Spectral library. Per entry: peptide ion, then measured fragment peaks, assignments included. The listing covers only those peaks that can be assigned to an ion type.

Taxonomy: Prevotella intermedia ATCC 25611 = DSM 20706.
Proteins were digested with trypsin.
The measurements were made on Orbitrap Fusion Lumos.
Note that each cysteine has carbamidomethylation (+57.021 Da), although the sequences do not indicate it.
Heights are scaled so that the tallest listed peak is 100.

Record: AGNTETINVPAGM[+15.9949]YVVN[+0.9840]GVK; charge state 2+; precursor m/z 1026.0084
147.112	8	y1+
303.202	12	y3+
344.156	9	b4+
373.153	9	internal PAGM[+15.9949]
418.229	41	y4+
455.187	12	b5-H2O+
517.296	26	y5+
536.217	8	internal PAGM[+15.9949]Y
556.235	19	b6-H2O+
557.223	8	b6-NH3+
574.243	7	b6+
616.365	12	y6+
635.285	26	internal PAGM[+15.9949]YV
669.320	11	b7-H2O+
779.424	8	y7+
784.349	7	b8-NH3+
801.368	7	b8+
883.417	12	b9-NH3+
900.441	15	b9+
919.484	10	y9-CH4SO+
983.484	10	y9+
1087.575	88	y11-CH4SO+
1151.573	100	y11+
1186.640	10	y12-CH4SO+
1250.640	11	y12+
1300.686	17	y13-CH4SO+
1364.684	19	y13+
1578.815	7	y15+
Confidence: near certain

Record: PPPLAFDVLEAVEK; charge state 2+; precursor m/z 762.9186
129.102	6	y1-H2O+
147.113	12	y1+
167.118	9	a2+
183.149	11	internal PL-CO
195.113	12	b2+
211.144	8	internal PL
258.145	15	y2-H2O+
276.155	16	y2+
282.181	7	internal PLA
375.224	7	y3+
379.234	5	internal PPLA
405.250	6	b4+
446.261	10	y4+
476.285	5	b5+
544.277	5	internal PLAFD
575.304	6	y5+
641.330	5	internal PPLAFD
665.867	14	y12++
688.388	7	y6+
714.393	100	y13++
738.383	8	b7+
787.456	8	y7+
837.451	11	b8+
902.483	8	y8+
950.534	6	b9+
1049.551	13	y9+
1079.577	7	b10+
1120.588	20	y10+
1150.613	8	b11+
1233.672	8	y11+
1330.724	32	y12+
1427.776	6	y13+
Confidence: near certain

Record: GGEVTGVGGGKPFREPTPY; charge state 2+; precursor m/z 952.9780
115.050	12	b2+
186.123	8	internal GK
244.092	55	b3+
279.134	65	y2+
300.167	10	internal GGGK
315.166	14	a4+
343.161	13	b4+
444.210	8	b5+
473.236	8	a6+
483.220	17	b6-H2O+
501.230	28	b6+
572.299	11	a7+
582.288	10	b7-H2O+
600.298	16	b7+
653.331	7	y12++
762.375	13	y6+
781.900	14	y15++
782.402	16	y15++ iso1
813.913	19	b17++
831.437	8	y16++
943.972	18	p-H2O++
1006.497	87	y8+
1134.596	9	y9+
1191.613	13	y10+
1248.634	23	y11+
1305.654	100	y12+
1404.715	10	y13+
1428.718	10	b15+
1461.744	41	y14+
1562.791	40	y15+
1608.819	10	b17-H2O+
Confidence: near certain

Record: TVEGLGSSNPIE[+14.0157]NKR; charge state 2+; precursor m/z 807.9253
173.128	49	a2+
175.119	9	y1+
187.071	7	internal EG
201.123	36	b2+
300.156	4	internal EGL
303.214	4	y2+
330.165	4	b3+
387.187	13	b4+
417.256	10	y3+
482.260	6	b5-H2O+
558.295	7	y10++
560.316	9	y4+
614.835	5	y11++
643.347	18	y12++
698.861	14	y13-H2O++
707.867	30	y13++
770.451	53	y6+
798.920	5	p-H2O++
799.418	9	p-NH3++
884.493	17	y7+
954.495	5	y8-NH3+
971.525	29	y8+
1058.559	24	y9+
1098.555	6	y10-NH3+
1115.579	100	y10+
1228.663	14	y11+
1285.683	22	y12+
1396.721	5	y13-H2O+
1414.726	34	y13+
Confidence: very likely

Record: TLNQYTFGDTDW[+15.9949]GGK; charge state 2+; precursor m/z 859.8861
129.102	20	y1-H2O+
136.075	25	immonium Y
147.113	17	y1+
187.144	94	a2+
204.134	11	y2+
215.139	41	b2+
243.108	75	internal NQ
261.155	27	y3+
329.182	23	b3+
406.173	21	internal NQY
445.219	100	y4-H2O+
457.240	16	b4+
463.230	40	y4+
578.257	19	y5+
679.304	45	y6+
794.331	16	y7+
833.344	13	y8-H2O+
851.352	80	y8+
998.421	67	y9+
1081.456	20	y10-H2O+
1099.467	86	y10+
1262.530	52	y11+
Confidence: very likely